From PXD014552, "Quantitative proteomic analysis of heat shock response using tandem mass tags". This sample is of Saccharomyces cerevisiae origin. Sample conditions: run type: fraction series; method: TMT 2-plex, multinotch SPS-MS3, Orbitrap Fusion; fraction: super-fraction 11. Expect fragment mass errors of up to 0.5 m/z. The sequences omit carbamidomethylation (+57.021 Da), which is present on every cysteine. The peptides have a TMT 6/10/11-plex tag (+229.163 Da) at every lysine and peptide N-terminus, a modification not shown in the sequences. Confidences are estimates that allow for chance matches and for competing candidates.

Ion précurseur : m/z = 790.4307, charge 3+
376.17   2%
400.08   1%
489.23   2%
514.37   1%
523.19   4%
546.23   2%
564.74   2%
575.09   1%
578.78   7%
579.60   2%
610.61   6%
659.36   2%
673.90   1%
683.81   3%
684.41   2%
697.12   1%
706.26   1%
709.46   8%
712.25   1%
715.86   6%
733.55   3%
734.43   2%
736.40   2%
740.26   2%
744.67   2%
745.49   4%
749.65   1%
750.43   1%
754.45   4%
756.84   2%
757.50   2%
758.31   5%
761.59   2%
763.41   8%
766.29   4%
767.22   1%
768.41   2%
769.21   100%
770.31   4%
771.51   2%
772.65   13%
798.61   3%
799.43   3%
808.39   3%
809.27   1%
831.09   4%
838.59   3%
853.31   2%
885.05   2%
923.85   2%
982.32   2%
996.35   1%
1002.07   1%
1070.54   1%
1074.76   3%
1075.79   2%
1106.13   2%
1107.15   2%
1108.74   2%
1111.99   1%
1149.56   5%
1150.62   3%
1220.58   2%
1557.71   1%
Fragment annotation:
- y1, 376.17
- y2, 523.19
- y3, 709.46
- b9 2+, 715.86
- b10-H2O 2+, 757.50
- b10 2+, 766.29
- b11 2+, 831.09
- y4, 838.59
- y7, 1149.56
- y7 13C, 1150.62
ID: M[Oxidation]EKGGNEPLTEWFK
Chance of being right: 99%
Not ruled out: none close
Modified residues: oxidation on M1
Chemical formula: C99[13C]12H172N21[15N]3O30S
Mass error: -0.1 ppm
Explained intensity: 15%
Protein match: ADP-ribosylation factor GTPase-activating protein GCS1 (GCS1, P35197)
Precursor neutral mass: 2368.270 Da